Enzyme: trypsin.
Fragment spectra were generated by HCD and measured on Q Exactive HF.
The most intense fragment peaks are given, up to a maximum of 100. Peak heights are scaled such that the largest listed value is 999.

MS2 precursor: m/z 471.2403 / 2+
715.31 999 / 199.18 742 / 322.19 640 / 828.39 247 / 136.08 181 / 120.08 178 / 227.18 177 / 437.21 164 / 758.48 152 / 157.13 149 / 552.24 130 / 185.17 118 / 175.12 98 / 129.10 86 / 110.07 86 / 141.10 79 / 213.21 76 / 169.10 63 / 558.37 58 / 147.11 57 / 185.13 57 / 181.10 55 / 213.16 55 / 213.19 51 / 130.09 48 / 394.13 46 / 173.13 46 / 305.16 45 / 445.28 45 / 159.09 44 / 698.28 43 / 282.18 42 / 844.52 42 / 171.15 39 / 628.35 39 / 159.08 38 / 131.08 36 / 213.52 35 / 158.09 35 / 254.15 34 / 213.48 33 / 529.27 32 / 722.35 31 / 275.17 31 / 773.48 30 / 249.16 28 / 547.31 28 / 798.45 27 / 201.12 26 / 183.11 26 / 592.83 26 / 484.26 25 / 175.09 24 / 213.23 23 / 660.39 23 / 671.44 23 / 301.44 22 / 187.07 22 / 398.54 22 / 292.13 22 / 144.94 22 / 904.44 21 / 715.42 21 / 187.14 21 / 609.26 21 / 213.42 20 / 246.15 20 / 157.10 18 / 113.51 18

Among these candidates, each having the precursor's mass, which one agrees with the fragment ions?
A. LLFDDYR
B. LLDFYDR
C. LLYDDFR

It is C, LLYDDFR.

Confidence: confident
Matched peaks: y1 at 175.12, y2 at 322.19, y3 at 437.21, y4 at 552.24, y5 at 715.31, y6 at 828.39, b2 at 227.18, y1-NH3 at 158.09, y2-NH3 at 305.16, y5-NH3 at 698.28, a2 at 199.18, internal YDD at 394.13, F immonium at 120.08, Y immonium at 136.08